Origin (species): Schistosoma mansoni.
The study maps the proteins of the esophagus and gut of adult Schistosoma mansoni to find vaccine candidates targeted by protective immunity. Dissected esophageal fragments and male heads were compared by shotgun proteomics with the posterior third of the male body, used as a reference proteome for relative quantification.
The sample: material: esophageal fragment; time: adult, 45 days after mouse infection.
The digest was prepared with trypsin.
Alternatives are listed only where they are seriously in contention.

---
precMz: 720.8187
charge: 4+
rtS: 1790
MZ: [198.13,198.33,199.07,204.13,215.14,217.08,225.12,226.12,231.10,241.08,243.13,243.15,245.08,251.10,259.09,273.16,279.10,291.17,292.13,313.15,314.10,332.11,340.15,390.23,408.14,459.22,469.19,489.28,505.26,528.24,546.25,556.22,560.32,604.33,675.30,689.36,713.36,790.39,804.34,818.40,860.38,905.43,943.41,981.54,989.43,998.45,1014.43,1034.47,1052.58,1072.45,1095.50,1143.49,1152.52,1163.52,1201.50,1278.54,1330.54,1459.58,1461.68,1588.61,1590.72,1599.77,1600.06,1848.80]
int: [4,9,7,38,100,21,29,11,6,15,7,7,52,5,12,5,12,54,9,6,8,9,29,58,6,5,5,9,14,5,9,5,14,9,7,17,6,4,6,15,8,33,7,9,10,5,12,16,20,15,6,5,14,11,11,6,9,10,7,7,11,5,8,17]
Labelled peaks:
y2 +GK	204.13
y3 +S	291.17
y4 +V	390.23
y5 +D	505.26
y6 +V	604.33
y8 +GE	790.39
y13	1461.68
y14 +E	1590.72
y15++ +E	860.38
y16 +E	1848.80
y17++ +E	989.43
b2 +EI	243.13
y3-H2O	273.16
b2-H2O	225.12
b3-H2O	340.15
b4-H2O	469.19
b5-H2O	556.22
b9-H2O	1014.43
b10-H2O	1143.49
b23-NH3++	1330.54
a2	215.14
internal ES-H2O	199.07
internal ES	217.08
internal EE-CO	231.10
internal EE-H2O	241.08
internal NK	243.15
internal DE	245.08
internal EE	259.09
internal DES-H2O	314.10
internal DES	332.11
internal SNKE	459.22
Matches:
1) EIDESSNKEEEEEEQERGEVDVSGK (very strong)
Elemental formula: C114H182N32O55; Theoretical neutral mass: 2879.2428 Da; Precursor error: +1.0 ppm; Intensity explained: 64%; Bonds covered: 12 of 24; Measured neutral mass: 2879.246 Da; Stretches of unproven order: E1-I2, D3-K8, E13-R17, G18-E19, G24-K25
Apparently also in the isolation window: YDEESEEASNLR (2+), giving b2 279.10, b3 408.14, y4 489.28, y5 560.32, y6 689.36, y7 818.40, y8 905.43, y9 1034.47, y10 1163.52, y11 1278.54